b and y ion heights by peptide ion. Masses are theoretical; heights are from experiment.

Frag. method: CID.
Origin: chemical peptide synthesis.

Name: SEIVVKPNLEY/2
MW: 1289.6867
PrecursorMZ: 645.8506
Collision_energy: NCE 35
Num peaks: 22
182.081 30 y1
217.082 240 b2
311.124 130 y2
328.703 10 b6++
330.166 539 b3
424.208 30 y3
429.234 699 b4
481.271 30 y8++
490.792 60 b9++
528.303 919 b5
538.251 190 y4
555.314 789 b10++
602.335 10 y10++
635.304 360 y5
656.398 50 b6
763.398 999 y6
862.467 929 y7
867.493 50 b8
961.535 529 y8
980.578 509 b9
1074.619 200 y9
1109.620 480 b10

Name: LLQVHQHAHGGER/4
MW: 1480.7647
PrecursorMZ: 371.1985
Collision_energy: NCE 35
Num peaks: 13
227.175 113 b2
278.135 14 y5++
313.654 14 y6++
343.497 56 y9+++
355.234 42 b3
376.520 14 y10+++
382.183 14 y7++
418.204 42 y4
419.206 676 y11+++
446.213 28 y8++
456.901 999 y12+++
514.742 56 y9++
564.276 42 y10++

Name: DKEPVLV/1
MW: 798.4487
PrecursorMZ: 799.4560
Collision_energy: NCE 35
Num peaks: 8
231.170 20 y2
244.129 10 b2
373.172 90 b3
427.292 669 y4
556.334 80 y5
569.293 230 b5
682.377 999 b6
684.429 90 y6